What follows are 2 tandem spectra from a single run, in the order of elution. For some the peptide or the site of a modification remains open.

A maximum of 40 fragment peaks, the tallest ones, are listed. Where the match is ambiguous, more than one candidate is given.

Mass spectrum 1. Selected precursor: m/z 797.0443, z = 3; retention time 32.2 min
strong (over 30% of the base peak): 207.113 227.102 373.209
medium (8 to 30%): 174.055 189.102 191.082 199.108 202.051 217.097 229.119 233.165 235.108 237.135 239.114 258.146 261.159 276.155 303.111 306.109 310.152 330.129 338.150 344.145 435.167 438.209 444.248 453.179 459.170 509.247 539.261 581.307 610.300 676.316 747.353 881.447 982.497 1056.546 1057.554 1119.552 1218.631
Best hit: FLFM(ox)ANGIM(ox)RNSELSSDAPEK - 60%
Peak identities: y2 = 276.155, y3 = 373.209, y4 = 444.248, b2 = 261.159, y2-18 = 258.146, a2 = 233.165

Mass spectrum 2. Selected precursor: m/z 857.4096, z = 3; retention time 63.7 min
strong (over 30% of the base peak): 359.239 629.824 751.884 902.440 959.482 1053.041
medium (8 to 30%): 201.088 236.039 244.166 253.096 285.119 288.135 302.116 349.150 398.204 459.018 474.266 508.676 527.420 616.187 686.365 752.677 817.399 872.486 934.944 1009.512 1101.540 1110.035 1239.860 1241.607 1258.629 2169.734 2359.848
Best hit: WTNSTISM(ox)MMLGEAEEIRDIAR - 80% or WTNSTISMM(ox)MLGEAEEIRDIAR - 5%
Positional isomers that this scan does not fully resolve.
Peak identities (first sequence): y3 = 359.239, y4 = 474.266, y7 = 872.486, y11 = 1258.629, y11^2 = 629.824, y12^2 = 686.365, y13^2 = 751.884, y14^2 = 817.399, b2 = 288.135, y11-17 = 1241.607

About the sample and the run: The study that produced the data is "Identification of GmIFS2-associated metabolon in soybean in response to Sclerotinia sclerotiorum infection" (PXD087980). Species of origin: Glycine max. Stem protein extract; anti-GFP magnetic bead co-IP; on-bead trypsin digestion; HLB cleanup; Easy-nLC 1000 C18 nano-LC, 150 min gradient; Q Exactive top-10 DDA, m/z 300–2000. Recorded for this sample: strain: Williams 82; material: stem; genotype: GmIFS2-YFP transgenic; treatment: Sclerotinia sclerotiorum infection; extract: anti-GFP co-immunoprecipitation. Enzyme used for proteolysis: trypsin. The instrument was Q Exactive.